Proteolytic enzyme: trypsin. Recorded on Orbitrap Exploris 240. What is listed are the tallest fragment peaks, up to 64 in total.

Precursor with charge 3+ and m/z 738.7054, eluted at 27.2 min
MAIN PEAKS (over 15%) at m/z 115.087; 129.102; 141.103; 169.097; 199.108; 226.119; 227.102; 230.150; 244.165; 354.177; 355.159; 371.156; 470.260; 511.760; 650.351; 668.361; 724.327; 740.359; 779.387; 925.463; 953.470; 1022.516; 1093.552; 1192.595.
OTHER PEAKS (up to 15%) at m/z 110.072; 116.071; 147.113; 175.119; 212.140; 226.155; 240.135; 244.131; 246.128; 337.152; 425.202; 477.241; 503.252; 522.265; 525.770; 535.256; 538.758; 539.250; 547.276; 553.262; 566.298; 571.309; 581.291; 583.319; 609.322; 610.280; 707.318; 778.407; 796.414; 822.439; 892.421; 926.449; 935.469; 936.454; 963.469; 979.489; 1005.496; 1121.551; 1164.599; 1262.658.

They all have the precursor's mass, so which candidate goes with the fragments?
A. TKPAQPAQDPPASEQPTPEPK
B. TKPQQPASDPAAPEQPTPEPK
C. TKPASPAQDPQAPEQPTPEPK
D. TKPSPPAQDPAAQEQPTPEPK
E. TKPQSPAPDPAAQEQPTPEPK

B, which is TKPQQPASDPAAPEQPTPEPK. Matched ions (b and y): 10 for A, 18 for B, 14 for C, 9 for D and 9 for E.

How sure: 99%
Interpreted peaks: y9 1022.516; y2 244.165; y6 668.361; y1-H2O 129.102; b9 953.470; internal PE 227.102; y4 470.260; y7-NH3 779.387; internal PEQ 355.159; internal PQQ 354.177; internal PA 169.097; internal PT 199.108; y9++ 511.760; internal PQ 226.119; y10 1093.552; internal PA-CO 141.103; internal PASD 371.156; y6-H2O 650.351; b2 230.150; b12 1192.595; y8 925.463; internal PAA 240.135; internal PTPE 425.202; b5 583.319; y1 147.113; internal PEQPT 553.262; b11 1121.551; y2-H2O 226.155; y7-H2O 778.407; y7 796.414; y11 1164.599; b9++ 477.241; b2-H2O 212.140; y10++ 547.276; y9-NH3++ 503.252; y9-NH3 1005.496; internal PASDPA 539.250; y5 571.309; internal PEQ-H2O 337.152; b5-NH3 566.298; internal PQQPA 522.265